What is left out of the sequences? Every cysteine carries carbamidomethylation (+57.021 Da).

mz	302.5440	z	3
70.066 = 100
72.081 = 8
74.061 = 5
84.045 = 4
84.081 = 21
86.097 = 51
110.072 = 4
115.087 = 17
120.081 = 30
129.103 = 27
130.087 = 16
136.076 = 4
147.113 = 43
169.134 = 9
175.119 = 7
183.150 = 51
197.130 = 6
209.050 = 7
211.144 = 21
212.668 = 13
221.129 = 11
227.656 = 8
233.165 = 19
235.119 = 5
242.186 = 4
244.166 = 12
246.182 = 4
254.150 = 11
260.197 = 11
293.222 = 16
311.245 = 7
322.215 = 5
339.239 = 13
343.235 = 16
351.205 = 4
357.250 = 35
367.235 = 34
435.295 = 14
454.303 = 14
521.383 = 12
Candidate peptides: {"LKPLPPIK": "99%"}
Precursor mass error: -0.9 ppm; Explained intensity: 64%; Bonds covered: 6 of 7; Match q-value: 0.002; Source protein: DM2 domain-containing protein (SMACR_07805, A0A8S8ZKA4); Position in protein: 332-339; Precursor neutral mass: 904.610 Da; Cleavage: one end was not made by the enzyme; Stretches of unproven order: L1-K2
Peak labels:
- 147.113: y1
- 74.061: y1^2+
- 260.197: y2
- 357.250: y3
- 454.303: y4
- 227.656: y4^2+
- 242.186: b2
- 339.239: b3
- 129.103: y1-H2O
- 130.087: y1-NH3
- 322.215: b3-NH3
- 435.295: b4-NH3
- 311.245: a3
- 183.150: internal-PL-CO
- 211.144: internal-PL
- 70.066: imm. P
- 84.081: imm. K-NH3
- 86.097: imm. L/I

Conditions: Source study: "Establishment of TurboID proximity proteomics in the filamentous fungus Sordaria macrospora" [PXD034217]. Material from Sordaria macrospora was analysed. Recorded for this sample: material: mycelium; medium: Sordaria Westergaard's medium with 50 nM biotin and 40 mg/L arginine; time: 4 days growth; treatment: biotin boost 10 µM, 30 min; extract: biotin affinity purification (Strep-Tactin). Proteins were subjected to digestion with trypsin. The instrument used was Q Exactive HF. Fragment peaks have been charge-reduced to 1+ wherever their charge could be determined.